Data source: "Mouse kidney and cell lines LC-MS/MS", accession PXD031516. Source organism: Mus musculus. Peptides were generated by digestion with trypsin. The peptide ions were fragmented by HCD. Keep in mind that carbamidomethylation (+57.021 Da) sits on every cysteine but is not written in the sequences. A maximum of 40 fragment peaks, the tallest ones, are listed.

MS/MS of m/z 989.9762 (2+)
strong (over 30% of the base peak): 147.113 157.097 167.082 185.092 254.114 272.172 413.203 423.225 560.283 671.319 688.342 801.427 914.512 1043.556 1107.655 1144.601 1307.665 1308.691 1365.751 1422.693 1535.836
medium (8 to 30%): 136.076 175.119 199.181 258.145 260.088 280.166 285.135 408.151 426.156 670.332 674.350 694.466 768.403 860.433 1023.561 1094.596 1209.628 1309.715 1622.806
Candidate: GDSPSIDYTELLQHFEK
Assignment confidence: confident
Monoisotopic mass: 1977.9320 Da; Precursor error: +3.0 ppm; Matched intensity: 62%; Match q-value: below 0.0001; Protein: Protein VAC14 homolog (Vac14, Q80WQ2); Protein's organism: Mus musculus; Measured neutral mass: 1977.938 Da; Order taken from the database: G1-S3, S5-I6, F15-E16
Peak identities: immonium Y at 136.076, y_1 at 147.113, internal-SP-CO at 157.097, internal-SP-H2O at 167.082, internal-SP at 185.092, y_2-H2O at 258.145, b_3 at 260.088, internal-HF at 285.135, internal-PSID at 413.203, y_3 at 423.225, y_4 at 560.283, y_5-H2O at 670.332, y_5-NH3 at 671.319, y_5 at 688.342, y_6 at 801.427, y_14(2+) at 860.433, y_7 at 914.512, y_8 at 1043.556, y_9 at 1144.601, y_10 at 1307.665, y_11 at 1422.693, y_13 at 1622.806
Likely co-fragmented peptide: ILTEAEIDAHLVALAERD [z=2] - y_6 at 674.350, y_9 at 1023.561, y_10 at 1094.596, y_11 at 1209.628